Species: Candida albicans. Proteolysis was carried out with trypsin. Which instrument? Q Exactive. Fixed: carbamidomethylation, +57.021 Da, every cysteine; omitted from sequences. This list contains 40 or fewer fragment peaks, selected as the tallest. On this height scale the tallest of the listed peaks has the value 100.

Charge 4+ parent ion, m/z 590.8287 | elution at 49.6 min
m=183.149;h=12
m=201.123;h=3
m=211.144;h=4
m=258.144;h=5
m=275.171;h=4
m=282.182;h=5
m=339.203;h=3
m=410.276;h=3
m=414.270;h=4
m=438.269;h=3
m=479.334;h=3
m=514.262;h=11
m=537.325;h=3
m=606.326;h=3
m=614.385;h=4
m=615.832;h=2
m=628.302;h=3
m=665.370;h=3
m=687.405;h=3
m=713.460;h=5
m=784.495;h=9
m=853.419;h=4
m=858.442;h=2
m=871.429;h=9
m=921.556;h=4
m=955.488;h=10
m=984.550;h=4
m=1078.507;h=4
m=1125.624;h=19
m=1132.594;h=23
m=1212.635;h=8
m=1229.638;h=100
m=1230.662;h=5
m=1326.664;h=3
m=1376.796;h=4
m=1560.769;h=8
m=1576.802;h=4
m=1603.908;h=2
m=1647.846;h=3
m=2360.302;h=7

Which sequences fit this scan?
LREN[+0.9840]NKDLVENIHAVSIGPLK
How sure: good

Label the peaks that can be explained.
| m/z | ion |
|---|---|
| 414.27 | y_4+ |
| 614.39 | y_6+ |
| 713.46 | y_7+ |
| 784.50 | y_8+ |
| 921.56 | y_9+ |
| 1376.80 | y_13+ |
| 514.26 | b_4+ |
| 628.30 | b_5+ |
| 871.43 | b_7+ |
| 1212.64 | b_10+ |
| 1326.66 | b_11+ |
| 1576.80 | b_13+ |
| 1647.85 | b_14+ |
| 853.42 | b_7-H2O+ |
| 2360.30 | precursor+ |
| 258.14 | internal AVS |

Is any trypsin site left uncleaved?
Missed cleavage count: 2; located after R2 and K6.

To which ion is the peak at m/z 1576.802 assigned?
m/z 1576.802: b_13+, the first 13 residues (LRENNKDLVENIH), charge 1+.